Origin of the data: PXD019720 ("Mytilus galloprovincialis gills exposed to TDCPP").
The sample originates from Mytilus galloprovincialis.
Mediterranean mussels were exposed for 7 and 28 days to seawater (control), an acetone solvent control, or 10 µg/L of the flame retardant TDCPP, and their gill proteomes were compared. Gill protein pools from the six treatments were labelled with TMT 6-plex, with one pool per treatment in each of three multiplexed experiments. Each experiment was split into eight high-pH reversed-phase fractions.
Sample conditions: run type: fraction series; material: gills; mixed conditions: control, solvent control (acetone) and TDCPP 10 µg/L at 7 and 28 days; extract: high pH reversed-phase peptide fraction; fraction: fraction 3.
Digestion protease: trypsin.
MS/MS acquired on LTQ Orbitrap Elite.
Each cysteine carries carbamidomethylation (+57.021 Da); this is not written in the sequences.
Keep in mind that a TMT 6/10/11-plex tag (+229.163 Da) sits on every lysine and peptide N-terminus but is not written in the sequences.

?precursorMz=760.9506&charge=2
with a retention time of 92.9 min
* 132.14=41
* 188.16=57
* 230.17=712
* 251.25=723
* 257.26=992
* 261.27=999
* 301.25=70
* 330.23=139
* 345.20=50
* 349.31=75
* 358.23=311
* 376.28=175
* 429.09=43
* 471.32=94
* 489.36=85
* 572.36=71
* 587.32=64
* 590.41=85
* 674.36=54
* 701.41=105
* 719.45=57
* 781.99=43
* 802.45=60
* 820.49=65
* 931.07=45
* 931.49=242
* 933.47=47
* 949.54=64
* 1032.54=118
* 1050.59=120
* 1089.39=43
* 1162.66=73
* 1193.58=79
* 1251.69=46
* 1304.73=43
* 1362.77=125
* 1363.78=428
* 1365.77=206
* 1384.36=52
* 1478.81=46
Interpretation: QLTETETIK - high
Modified residues: only the fixed ones; Chemical formula: C61[13C]8H119N13[15N]2O22; Share of listed intensity explained: 36%; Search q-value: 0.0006; Source protein: Ribosome maturation protein SDO1 (MGAL_10B086083, A0A8B6EAR1); Location: 93-101; Organism: Mytilus galloprovincialis
Assigned peaks:
- cleaved tag, 230.17
- b1, 358.23
- b6, 931.49
- y1, 376.28
- a1, 330.23
- y7, 1050.59
- b7, 1032.54
- b4, 701.41
- b2, 471.32
- y3, 590.41
- y2, 489.36
- b3, 572.36
- y5, 820.49
- y6, 949.54
- b5, 802.45
- y4, 719.45